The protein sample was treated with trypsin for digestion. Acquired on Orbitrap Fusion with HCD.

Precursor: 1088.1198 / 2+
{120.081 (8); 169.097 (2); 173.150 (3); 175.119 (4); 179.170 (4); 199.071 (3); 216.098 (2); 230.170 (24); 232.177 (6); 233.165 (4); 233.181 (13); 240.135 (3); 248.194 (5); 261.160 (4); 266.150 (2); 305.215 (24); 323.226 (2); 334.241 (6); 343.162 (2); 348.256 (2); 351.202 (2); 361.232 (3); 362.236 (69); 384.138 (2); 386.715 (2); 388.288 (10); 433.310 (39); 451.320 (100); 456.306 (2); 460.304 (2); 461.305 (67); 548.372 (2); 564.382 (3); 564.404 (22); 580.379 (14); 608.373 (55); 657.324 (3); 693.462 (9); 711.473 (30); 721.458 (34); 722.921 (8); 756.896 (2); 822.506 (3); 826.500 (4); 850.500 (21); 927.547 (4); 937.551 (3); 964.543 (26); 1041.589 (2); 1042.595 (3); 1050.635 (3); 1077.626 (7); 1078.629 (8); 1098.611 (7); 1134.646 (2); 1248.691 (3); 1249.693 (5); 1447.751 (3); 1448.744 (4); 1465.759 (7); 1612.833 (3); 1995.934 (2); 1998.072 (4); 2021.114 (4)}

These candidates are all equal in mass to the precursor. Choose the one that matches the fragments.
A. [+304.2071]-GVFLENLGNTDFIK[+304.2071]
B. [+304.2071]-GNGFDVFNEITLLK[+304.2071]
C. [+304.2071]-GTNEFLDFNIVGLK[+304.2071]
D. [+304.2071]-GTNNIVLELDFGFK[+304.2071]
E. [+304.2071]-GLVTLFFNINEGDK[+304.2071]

[+304.2071]-GVFLENLGNTDFIK[+304.2071], labeled A. Series b and y, matched ions: 16 for A, 3 for B, 3 for C, 2 for D and 2 for E.

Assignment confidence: near certain, 99%
Assignments:
imm(F)	120.081
internal NT	216.098
internal FL-28	233.165
internal FL	261.160
tag ion	305.215
a1	334.241
b1	362.236
a2	433.310
y1	451.320
b2	461.305
y2	564.404
a3	580.379
b3	608.373
y3-18	693.462
y3	711.473
b4	721.458
a5	822.506
y4	826.500
b5	850.500
y5	927.547
b6	964.543
y6	1041.589
y6+i	1042.595
b7	1077.626
b7+i	1078.629
y7	1098.611
b8	1134.646
b9	1248.691
b11-17	1447.751
b11-17+i	1448.744